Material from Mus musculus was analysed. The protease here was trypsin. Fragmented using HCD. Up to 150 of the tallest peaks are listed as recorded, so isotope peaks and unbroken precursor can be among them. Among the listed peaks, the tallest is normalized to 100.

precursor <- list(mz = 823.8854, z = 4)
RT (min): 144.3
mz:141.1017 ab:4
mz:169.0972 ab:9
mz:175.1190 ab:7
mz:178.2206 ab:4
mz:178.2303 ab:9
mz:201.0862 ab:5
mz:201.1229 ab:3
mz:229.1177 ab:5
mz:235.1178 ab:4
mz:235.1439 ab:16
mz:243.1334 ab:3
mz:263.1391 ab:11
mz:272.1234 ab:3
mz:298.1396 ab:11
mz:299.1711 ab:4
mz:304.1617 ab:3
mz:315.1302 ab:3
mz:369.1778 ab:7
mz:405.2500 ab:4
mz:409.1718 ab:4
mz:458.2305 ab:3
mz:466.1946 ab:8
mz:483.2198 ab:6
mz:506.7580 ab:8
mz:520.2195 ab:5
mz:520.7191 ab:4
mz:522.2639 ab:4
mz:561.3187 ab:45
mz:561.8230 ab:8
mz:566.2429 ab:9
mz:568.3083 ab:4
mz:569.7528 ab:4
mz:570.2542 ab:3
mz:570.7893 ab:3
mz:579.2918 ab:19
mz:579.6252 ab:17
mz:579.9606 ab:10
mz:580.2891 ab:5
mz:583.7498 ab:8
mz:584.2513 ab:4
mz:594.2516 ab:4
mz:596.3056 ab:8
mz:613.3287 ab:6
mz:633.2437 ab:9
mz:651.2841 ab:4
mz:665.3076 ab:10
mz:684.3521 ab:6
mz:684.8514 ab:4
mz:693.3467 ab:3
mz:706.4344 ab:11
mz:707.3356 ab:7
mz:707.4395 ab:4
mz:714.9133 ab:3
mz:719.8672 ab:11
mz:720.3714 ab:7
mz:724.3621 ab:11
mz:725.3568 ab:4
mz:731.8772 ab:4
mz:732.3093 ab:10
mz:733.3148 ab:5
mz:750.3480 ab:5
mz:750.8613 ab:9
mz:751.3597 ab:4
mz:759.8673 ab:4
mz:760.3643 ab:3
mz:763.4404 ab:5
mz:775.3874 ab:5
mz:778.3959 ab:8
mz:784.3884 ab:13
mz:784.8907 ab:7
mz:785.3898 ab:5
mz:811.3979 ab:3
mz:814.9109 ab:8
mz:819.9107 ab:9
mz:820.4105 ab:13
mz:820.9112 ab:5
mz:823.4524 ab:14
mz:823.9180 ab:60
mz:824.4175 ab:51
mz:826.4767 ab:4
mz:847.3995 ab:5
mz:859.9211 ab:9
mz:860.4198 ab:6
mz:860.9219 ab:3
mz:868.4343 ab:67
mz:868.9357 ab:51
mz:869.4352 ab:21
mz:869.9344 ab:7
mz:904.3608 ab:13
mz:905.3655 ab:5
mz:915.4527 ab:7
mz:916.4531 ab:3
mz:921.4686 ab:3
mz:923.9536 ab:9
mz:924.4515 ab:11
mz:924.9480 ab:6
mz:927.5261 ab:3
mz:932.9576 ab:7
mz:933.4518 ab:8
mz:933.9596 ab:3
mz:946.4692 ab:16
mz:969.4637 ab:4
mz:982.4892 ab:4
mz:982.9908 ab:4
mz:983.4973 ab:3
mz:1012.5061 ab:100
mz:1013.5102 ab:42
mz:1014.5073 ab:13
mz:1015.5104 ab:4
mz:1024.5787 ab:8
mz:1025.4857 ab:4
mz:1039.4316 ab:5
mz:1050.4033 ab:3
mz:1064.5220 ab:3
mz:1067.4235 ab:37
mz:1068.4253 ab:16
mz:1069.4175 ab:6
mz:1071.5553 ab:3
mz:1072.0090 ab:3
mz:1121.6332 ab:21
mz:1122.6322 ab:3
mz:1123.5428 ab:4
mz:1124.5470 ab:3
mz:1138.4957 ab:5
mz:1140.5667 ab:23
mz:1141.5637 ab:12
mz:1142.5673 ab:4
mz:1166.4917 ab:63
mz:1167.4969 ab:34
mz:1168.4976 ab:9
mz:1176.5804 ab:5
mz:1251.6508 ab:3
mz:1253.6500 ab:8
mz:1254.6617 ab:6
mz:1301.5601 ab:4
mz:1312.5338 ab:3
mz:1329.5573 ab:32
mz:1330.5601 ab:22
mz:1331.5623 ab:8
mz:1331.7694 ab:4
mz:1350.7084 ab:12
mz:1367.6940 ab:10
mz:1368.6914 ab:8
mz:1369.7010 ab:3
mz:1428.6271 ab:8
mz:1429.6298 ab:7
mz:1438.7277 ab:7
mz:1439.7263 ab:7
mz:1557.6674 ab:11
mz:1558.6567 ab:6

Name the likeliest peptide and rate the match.
* NSMYHVGDYVYVEPAEANLQPHIVC[Methylthio]IER - 0.99

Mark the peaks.
141.1017: internal PA-28
169.0972: internal PA
175.1190: y1
201.0862: internal AE
201.1229: internal VE-28
229.1177: internal VE
235.1178: internal PH
235.1439: internal YV-28
243.1334: internal IE
263.1391: internal YV
272.1234: internal VGD
298.1396: internal EPA
299.1711: internal ANL
304.1617: y2
315.1302: internal EAN
369.1778: internal PAEA
458.2305: y7^2+
483.2198: internal PAEAN
506.7580: y8^2+
566.2429: y4
570.7893: y9^2+
579.2918: y15^3+
579.6252: y15^3+ M+1
579.9606: y15^3+ M+2
583.7498: b10^2+
584.2513: b10^2+ M+1
596.3056: internal PAEANL
633.2437: b5
665.3076: y5
684.3521: y11^2+
684.8514: y11^2+ M+1
719.8672: y12^2+
720.3714: y12^2+ M+1
732.3093: b6
733.3148: b6 M+1
775.3874: y13-18^2+
778.3959: y6
784.3884: y13^2+
784.8907: y13^2+ M+1
785.3898: y13^2+ M+2
811.3979: y14-17^2+
819.9107: y14^2+
820.4105: y14^2+ M+1
820.9112: y14^2+ M+2
859.9211: y15-17^2+
860.4198: y15-17^2+ M+1
860.9219: y15-17^2+ M+2
868.4343: y15^2+
868.9357: y15^2+ M+1
869.4352: y15^2+ M+2
869.9344: y15^2+ M+3
904.3608: b8
905.3655: b8 M+1
915.4527: y7
916.4531: y7 M+1
923.9536: y16-18^2+
924.4515: y16-18^2+ M+1
924.9480: y16-18^2+ M+2
932.9576: y16^2+
933.4518: y16^2+ M+1
933.9596: y16^2+ M+2
982.4892: y17^2+
982.9908: y17^2+ M+1
983.4973: y17^2+ M+2
1012.5061: y8
1013.5102: y8 M+1
1014.5073: y8 M+2
1015.5104: y8 M+3
1039.4316: a9
1050.4033: b9-17
1067.4235: b9
1068.4253: b9 M+1
1123.5428: y9-17
1124.5470: y9-17 M+1
1138.4957: a10
1140.5667: y9
1141.5637: y9 M+1
1142.5673: y9 M+2
1166.4917: b10
1167.4969: b10 M+1
1168.4976: b10 M+2
1253.6500: y10
1254.6617: y10 M+1
1301.5601: a11
1312.5338: b11-17
1329.5573: b11
1330.5601: b11 M+1
1331.5623: b11 M+2
1367.6940: y11
1368.6914: y11 M+1
1369.7010: y11 M+2
1428.6271: b12
1429.6298: b12 M+1
1438.7277: y12
1439.7263: y12 M+1
1557.6674: b13

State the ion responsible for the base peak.
That peak, m/z 1012.5061, is y8: the last 8 residues (PHIVCIER), charge 1+.

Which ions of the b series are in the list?
b5, b6, b8, b9, b10, b11, b12 and b13.

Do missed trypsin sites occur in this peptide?
Missed cleavages: none.

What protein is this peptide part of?
Protein polybromo-1 (Pbrm1, Q8BSQ9), residues 955 to 982.